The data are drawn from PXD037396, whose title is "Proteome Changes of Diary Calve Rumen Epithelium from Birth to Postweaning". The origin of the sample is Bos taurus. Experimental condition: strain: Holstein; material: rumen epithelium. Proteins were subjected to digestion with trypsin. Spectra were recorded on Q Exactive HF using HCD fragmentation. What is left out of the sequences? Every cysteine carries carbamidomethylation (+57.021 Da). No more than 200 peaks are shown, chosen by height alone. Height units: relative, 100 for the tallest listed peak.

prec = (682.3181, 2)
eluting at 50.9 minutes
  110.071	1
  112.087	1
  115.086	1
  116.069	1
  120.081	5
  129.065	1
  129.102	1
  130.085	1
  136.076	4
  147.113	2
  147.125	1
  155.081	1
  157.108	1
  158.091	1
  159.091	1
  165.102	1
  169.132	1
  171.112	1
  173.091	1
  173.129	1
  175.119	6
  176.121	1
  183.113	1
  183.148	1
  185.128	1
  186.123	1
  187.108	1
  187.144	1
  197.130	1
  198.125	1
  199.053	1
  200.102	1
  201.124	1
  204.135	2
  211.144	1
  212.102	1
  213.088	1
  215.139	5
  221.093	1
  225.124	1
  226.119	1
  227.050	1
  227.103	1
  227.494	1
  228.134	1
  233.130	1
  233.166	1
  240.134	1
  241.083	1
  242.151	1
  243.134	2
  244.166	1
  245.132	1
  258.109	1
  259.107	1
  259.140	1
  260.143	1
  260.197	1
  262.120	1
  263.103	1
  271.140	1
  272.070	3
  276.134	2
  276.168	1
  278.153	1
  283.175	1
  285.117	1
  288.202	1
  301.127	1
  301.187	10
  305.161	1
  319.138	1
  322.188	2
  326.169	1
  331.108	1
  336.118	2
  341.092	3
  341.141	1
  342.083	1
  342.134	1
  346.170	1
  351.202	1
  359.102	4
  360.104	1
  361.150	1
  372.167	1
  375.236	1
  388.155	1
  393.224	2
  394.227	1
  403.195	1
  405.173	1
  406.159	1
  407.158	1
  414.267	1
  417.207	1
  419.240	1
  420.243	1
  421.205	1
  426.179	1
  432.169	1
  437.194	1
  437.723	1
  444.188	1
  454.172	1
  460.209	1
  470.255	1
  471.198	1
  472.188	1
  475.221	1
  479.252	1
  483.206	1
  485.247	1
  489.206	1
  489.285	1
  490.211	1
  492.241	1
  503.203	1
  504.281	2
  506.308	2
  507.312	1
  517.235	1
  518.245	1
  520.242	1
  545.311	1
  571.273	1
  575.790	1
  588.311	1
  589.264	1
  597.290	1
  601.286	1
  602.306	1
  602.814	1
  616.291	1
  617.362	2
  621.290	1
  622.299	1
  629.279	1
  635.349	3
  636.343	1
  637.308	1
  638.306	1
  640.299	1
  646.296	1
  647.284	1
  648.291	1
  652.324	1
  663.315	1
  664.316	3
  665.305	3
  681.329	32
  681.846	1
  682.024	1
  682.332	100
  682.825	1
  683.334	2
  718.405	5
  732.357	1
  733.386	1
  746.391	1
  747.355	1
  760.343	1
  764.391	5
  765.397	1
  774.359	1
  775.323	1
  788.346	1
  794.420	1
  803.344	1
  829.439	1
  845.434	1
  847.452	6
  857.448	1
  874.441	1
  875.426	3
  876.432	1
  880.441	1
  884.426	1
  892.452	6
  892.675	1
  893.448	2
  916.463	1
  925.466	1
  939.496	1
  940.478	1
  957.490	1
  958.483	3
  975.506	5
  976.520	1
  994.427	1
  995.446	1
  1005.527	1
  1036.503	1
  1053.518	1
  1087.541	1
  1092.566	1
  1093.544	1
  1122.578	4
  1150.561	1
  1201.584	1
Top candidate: CQ(-17.03)SLQEELAFR (90%)
PTMs: ammonia loss on Q2
Molecular formula: C58H90N16O20S
Explained intensity: 18%
Bond coverage: 10 of 10
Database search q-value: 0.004
Taxon: Bos taurus
Order not shown by the fragments: none
Fragment assignments: 175.119 y1, 322.188 y2, 393.224 y3, 506.308 y4, 635.349 y5, 764.391 y6, 892.452 y7, 1005.527 y8, 1092.566 y9, 602.306 y10++, 272.070 b2, 359.102 b3, 472.188 b4, 157.108 y1-H2O, 158.091 y1-NH3, 305.161 y2-NH3, 489.285 y4-NH3, 874.441 y7-H2O, 875.426 y7-NH3, 437.723 y7-H2O++, 341.092 b3-H2O, 454.172 b4-H2O, 331.108 a3, 444.188 a4, 112.087 imm. R-NH3, 120.081 imm. F, 176.121 y1 isotope, 360.104 b3 isotope, 394.227 y3 isotope, 507.312 y4 isotope, 765.397 y6 isotope, 876.432 y7-NH3 isotope, 893.448 y7 isotope